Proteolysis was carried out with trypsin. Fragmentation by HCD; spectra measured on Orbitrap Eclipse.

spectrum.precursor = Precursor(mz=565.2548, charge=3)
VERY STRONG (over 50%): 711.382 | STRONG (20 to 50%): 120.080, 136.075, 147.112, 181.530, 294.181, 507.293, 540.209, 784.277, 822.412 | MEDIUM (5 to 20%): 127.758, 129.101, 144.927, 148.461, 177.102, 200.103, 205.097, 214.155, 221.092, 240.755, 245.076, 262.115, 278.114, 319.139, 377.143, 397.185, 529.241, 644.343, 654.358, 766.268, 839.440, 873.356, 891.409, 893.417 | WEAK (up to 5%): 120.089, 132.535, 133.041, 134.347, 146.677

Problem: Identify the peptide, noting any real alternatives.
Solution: YGGFDEDAQGFNVFK
Probability: 99%

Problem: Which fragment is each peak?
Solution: [(711.382, "y6"), (784.277, "b7"), (822.412, "y7-NH3"), (294.181, "y2"), (120.080, "imm F"), (507.293, "y4"), (136.075, "imm Y"), (540.209, "b5"), (147.112, "y1"), (278.114, "b3"), (319.139, "int. GFN"), (654.358, "y5"), (377.143, "int. GGFD"), (839.440, "y7"), (221.092, "b2"), (129.101, "y1-H2O"), (245.076, "int. DE"), (766.268, "b7-H2O"), (177.102, "int. GF-CO"), (200.103, "int. AQ"), (205.097, "int. GF")]

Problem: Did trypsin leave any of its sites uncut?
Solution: No.

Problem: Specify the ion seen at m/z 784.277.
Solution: m/z 784.277, ion b7, the first 7 residues (YGGFDED), charge 1+.